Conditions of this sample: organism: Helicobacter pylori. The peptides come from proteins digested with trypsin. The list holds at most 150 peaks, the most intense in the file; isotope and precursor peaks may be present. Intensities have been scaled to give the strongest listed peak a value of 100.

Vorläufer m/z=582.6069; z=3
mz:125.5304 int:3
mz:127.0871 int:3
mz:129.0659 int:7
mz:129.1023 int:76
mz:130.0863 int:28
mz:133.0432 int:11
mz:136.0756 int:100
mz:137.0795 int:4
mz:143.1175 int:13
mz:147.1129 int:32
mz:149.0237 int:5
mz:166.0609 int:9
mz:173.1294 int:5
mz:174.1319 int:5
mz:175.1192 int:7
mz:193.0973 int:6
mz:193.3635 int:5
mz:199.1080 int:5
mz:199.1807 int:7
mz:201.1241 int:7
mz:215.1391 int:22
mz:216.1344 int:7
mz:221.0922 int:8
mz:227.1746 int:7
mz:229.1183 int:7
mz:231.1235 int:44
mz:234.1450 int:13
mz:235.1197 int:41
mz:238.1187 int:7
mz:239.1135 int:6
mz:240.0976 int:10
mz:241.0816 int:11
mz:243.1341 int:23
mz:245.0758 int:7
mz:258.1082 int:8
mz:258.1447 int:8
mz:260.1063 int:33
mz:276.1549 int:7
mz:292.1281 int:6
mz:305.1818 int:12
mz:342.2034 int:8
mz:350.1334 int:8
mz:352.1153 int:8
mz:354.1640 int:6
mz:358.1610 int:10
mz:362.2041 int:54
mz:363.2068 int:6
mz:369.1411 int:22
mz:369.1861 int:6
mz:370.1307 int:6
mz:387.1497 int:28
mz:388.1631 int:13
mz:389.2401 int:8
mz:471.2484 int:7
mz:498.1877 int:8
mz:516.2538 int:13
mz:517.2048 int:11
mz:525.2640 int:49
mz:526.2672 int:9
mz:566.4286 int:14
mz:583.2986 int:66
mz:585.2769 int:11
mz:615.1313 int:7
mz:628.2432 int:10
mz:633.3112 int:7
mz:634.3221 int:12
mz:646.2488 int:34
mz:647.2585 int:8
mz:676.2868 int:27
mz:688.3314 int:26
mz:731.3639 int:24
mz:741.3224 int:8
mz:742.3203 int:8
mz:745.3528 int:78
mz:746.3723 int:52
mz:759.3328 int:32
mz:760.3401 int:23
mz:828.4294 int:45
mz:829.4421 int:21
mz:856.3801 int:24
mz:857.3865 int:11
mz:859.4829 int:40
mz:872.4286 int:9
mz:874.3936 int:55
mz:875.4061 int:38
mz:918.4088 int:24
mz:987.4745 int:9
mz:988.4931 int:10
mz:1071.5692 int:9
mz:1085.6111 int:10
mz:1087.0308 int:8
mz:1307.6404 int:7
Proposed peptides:
1) MQQEEIIEGYYGASK - confident, 99%
Calculated monoisotopic mass: 1744.7978 Da
Share of listed intensity explained: 56%
Cleavages seen: 13 of 14
Source protein: Fumarate reductase cytochrome b subunit (frdC, O06912)
Species: Helicobacter pylori
Order not shown by the fragments: M1-Q2
Fragment matches: internal GA at 129.07 | y1-18 at 129.10 | y1-17 at 130.09 | immonium Y at 136.08 | immonium Y isotope at 137.08 | y1 at 147.11 | internal GY-28 at 193.10 | internal II-28 at 199.18 | internal EI-28 at 215.14 | y2-18 at 216.13 | internal GY at 221.09 | internal II at 227.17 | y2 at 234.15 | internal QE-18 at 240.10 | internal EI at 243.13 | internal QE at 258.11 | b2 at 260.11 | internal YGA at 292.13 | y3 at 305.18 | internal EGY at 350.13 | y4 at 362.20 | y4 isotope at 363.21 | internal QEE-18 at 369.14 | internal QEE at 387.15 | b3 at 388.16 | b4 at 517.20 | y5 at 525.26 | y5 isotope at 526.27 | b5-18 at 628.24 | b5 at 646.25 | y6 at 688.33 | b6-18 at 741.32 | y7 at 745.35 | b6 at 759.33 | b6 isotope at 760.34 | y8-18 at 856.38 | y8-18 isotope at 857.39 | b7 at 872.43 | y8 at 874.39 | y9 at 987.47